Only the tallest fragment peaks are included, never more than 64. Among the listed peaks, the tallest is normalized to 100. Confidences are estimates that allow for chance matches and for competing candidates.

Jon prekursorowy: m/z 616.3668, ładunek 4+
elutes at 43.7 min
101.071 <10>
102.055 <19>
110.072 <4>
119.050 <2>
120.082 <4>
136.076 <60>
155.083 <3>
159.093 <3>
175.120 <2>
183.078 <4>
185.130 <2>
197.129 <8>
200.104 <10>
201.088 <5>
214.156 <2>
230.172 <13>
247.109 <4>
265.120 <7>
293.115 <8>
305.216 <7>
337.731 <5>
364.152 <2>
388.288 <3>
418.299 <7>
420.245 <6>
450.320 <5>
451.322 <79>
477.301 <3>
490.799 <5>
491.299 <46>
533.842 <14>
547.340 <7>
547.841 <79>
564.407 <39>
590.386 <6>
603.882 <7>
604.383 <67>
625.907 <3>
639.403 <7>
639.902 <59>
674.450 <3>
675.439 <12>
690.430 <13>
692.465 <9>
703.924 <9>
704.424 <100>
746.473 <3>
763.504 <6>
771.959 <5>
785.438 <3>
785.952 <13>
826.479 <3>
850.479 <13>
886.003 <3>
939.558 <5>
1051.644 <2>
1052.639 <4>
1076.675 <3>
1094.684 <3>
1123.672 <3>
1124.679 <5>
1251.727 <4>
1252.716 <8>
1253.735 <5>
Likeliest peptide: (tmtpro)-DK(tmtpro)EIIAEYEAQIK(tmtpro) (confident)
Modifications: a TMTpro tag on the N-terminus, a TMTpro tag on K2 and a TMTpro tag on K13; Chemical formula: C93[13C]21H187N19[15N]6O33; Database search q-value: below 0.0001; Order not shown by the fragments: K2-E3
Peaks accounted for: 704.424 [b7^2]; 547.841 [b4^2]; 451.322 [y1]; 604.383 [b5^2]; 136.076 [imm Y]; 639.902 [b6^2]; 491.299 [b3^2]; 564.407 [y2]; 102.055 [imm E]; 785.952 [b8^2]; 850.479 [b9^2]; 675.439 [y3-NH3]; 101.071 [imm Q]; 200.104 [internal AQ]; 692.465 [y3]; 293.115 [internal EY]; 305.216 [cleaved tag]; 265.120 [internal EY-CO]; 420.245 [b1]; 763.504 [y4]; 201.088 [internal AE]; 183.078 [internal AE-H2O]; 886.003 [b10^2]; 1094.684 [b4]; 746.473 [y4-NH3]; 185.130 [internal IA]; 364.152 [internal AEY]

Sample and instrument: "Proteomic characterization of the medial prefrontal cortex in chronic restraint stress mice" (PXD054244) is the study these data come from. This one is from Mus musculus. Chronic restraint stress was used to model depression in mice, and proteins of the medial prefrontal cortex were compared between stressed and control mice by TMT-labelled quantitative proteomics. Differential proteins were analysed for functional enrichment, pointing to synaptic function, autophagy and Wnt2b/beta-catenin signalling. Protein digestion was performed with trypsin. Instrument of acquisition: Orbitrap Fusion Lumos.